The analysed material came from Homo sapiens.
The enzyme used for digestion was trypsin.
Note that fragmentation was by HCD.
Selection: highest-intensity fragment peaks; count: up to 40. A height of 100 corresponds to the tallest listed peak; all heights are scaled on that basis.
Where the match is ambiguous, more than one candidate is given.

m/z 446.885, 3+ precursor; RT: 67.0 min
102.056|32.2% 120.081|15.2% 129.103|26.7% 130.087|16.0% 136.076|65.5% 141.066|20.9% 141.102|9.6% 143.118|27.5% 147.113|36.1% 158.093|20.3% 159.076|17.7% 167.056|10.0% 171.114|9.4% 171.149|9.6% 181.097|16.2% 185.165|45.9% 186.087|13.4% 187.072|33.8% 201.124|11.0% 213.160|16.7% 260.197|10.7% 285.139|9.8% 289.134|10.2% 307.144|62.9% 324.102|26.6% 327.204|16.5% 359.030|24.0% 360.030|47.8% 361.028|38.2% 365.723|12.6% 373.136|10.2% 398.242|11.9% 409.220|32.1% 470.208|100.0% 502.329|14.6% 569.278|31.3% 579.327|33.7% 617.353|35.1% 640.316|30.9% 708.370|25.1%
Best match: LVNAN(+0.98)GEAVYC(+57.02)K - 98%
Modifications: deamidation on N5 and carbamidomethylation on C11 | Bonds covered: 8 of 11 | Protein match: Catalase (CAT, P04040) | Position in protein: 222-233 | Taxon: Homo sapiens | Neutral mass: 1337.633 Da | Stretches of unproven order: L1-V2, N5-E7
Fragment matches:
147.113 y1
307.144 y2
470.208 y3
569.278 y4
285.139 y4++
640.316 y5
213.160 b2
327.204 b3
398.242 b4
129.103 y1-H2O
130.087 y1-NH3
289.134 y2-H2O
185.165 a2
143.118 internal AV-CO
158.093 internal NA-CO
159.076 internal AN(+0.98)-CO
171.114 internal AV
186.087 internal NA
187.072 internal AN(+0.98)
324.102 internal YC(+57.02)
373.136 internal AN(+0.98)GE
102.056 imm(E)
136.076 imm(Y)